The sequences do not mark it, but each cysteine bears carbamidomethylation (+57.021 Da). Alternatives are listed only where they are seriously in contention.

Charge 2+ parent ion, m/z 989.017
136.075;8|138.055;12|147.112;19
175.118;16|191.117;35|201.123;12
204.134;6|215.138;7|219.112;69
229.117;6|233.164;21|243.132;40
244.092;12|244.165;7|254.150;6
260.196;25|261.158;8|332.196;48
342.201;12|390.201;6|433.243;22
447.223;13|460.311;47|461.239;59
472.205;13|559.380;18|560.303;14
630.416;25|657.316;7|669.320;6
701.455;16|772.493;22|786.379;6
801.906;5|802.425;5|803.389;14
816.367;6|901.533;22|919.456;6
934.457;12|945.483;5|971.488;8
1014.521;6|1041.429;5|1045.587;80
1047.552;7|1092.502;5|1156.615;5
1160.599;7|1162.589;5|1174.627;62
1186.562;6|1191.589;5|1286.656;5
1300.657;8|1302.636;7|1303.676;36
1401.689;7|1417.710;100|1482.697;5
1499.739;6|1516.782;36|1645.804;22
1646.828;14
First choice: AFIEVNEEGSEAAAVTVIK
Estimated probability: 99%
Molecular formula: C87H141N21O31 | Share of listed intensity explained: 79% | Bonds covered: 15 of 18 | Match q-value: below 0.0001 | Precursor neutral mass: 1976.019 Da
Assignments:
136.075;8 (none)|138.055;12 (none)|147.112;19 (y1)
175.118;16 (none)|191.117;35 (a2)|201.123;12 (int VT)
204.134;6 (none)|215.138;7 (int IE-CO)|219.112;69 (b2)
229.117;6 (int EV)|233.164;21 (int FI-CO)|243.132;40 (int IE)
244.092;12 (int NE)|244.165;7 (none)|254.150;6 (none)
260.196;25 (y2)|261.158;8 (int FI)|332.196;48 (b3)
342.201;12 (int IEV)|390.201;6 (int FIE)|433.243;22 (a4)
447.223;13 (none)|460.311;47 (y4)|461.239;59 (b4)
472.205;13 (int EVNE)|559.380;18 (y5)|560.303;14 (b5)
630.416;25 (y6)|657.316;7 (b6-NH3)|669.320;6 (none)
701.455;16 (y7)|772.493;22 (y8)|786.379;6 (none)
801.906;5 (none)|802.425;5 (none)|803.389;14 (b7)
816.367;6 (none)|901.533;22 (y9)|919.456;6 (none)
934.457;12 (none)|945.483;5 (none)|971.488;8 (none)
1014.521;6 (none)|1041.429;5 (none)|1045.587;80 (y11)
1047.552;7 (none)|1092.502;5 (none)|1156.615;5 (y12-H2O)
1160.599;7 (none)|1162.589;5 (none)|1174.627;62 (y12)
1186.562;6 (none)|1191.589;5 (none)|1286.656;5 (none)
1300.657;8 (none)|1302.636;7 (none)|1303.676;36 (y13)
1401.689;7 (none)|1417.710;100 (y14)|1482.697;5 (none)
1499.739;6 (none)|1516.782;36 (y15)|1645.804;22 (none)
1646.828;14 (none)

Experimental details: The material is from Nasonia vitripennis. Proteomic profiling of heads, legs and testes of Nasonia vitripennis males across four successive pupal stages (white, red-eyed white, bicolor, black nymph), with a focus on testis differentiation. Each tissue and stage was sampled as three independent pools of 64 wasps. The enzyme used for digestion was trypsin. Measured on Q Exactive HF.